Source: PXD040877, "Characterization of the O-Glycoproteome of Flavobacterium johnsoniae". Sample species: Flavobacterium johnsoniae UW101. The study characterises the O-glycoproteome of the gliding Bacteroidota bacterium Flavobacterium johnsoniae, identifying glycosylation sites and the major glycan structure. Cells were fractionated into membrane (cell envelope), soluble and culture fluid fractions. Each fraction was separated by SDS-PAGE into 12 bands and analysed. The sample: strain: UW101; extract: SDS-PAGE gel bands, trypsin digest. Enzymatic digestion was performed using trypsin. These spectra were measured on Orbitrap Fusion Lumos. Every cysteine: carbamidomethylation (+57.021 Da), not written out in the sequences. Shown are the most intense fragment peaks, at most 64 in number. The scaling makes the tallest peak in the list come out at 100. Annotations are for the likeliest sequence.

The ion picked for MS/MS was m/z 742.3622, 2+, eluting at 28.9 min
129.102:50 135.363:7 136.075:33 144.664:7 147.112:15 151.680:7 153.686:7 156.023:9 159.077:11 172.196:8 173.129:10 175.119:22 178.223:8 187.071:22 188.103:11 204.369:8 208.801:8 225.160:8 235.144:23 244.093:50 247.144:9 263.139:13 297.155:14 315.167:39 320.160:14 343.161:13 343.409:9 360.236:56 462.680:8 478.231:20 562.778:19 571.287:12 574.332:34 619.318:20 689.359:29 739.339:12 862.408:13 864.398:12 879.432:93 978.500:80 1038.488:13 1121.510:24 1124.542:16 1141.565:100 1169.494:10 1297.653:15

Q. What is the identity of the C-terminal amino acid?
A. R, that is, arginine.

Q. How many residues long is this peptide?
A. It has 13 residues.

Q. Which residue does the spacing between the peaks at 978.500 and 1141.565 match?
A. gap=163.065; residue=tyrosine (Y); residue mass=163.063

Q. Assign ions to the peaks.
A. y1 +R (175.119); y3 +GK (360.236); y5 +VD (574.332); y6 +D (689.359); y7 +W(kyn) (879.432); y8 +V (978.500); y9 +Y (1141.565); y9²⁺ (571.287); y11 +GV (1297.653); b2 +GE (187.071); b3 +G (244.093); b4 +V (343.161); y7-NH3 (862.408); y9-NH3 (1124.542); y9-NH3²⁺ (562.778); a2 (159.077); a4 (315.167); int VY-CO (235.144); int VY (263.139); int GVY (320.160); immonium Y (136.075)

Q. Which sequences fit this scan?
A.
1. GEGVYVW(kyn)DVDGKR | 90%

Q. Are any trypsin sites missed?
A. 1 missed, following K12.

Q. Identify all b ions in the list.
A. b2, b3 and b4.